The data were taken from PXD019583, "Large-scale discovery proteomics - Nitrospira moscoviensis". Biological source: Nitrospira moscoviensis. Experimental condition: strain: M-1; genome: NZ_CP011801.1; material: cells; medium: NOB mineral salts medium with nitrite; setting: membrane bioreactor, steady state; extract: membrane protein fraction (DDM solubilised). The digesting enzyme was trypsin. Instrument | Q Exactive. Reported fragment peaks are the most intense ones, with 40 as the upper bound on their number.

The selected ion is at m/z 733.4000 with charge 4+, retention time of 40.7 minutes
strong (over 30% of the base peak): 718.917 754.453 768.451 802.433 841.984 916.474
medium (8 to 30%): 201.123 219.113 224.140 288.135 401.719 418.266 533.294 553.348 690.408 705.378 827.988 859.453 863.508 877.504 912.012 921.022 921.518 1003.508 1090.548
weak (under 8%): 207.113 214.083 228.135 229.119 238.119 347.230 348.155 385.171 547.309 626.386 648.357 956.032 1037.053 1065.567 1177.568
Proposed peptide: [Formyl]-IRSVIEALRLAEGVFASSSGGPGTEATVK, probability 30% / IRS[Formyl]VIEALRLAEGVFASSSGGPGTEATVK, probability 10%
These differ only in where the modification sits.
Observed mass: 2929.571 Da
Identified fragments (top candidate):
201.123,y4-NH3 2+
219.113,int. FA
347.230,y3
385.171,int. PGTE
401.719,y8 2+
418.266,y4
547.309,y5
648.357,y6
690.408,b12 2+
705.378,y7
718.917,b13 2+
768.451,b14 2+
802.433,y8
841.984,b15 2+
859.453,y9
877.504,b16 2+
912.012,b17-H2O 2+
916.474,y10
921.022,b17 2+
921.518,b17 2+ isotope
1003.508,y11
1090.548,y12
1177.568,y13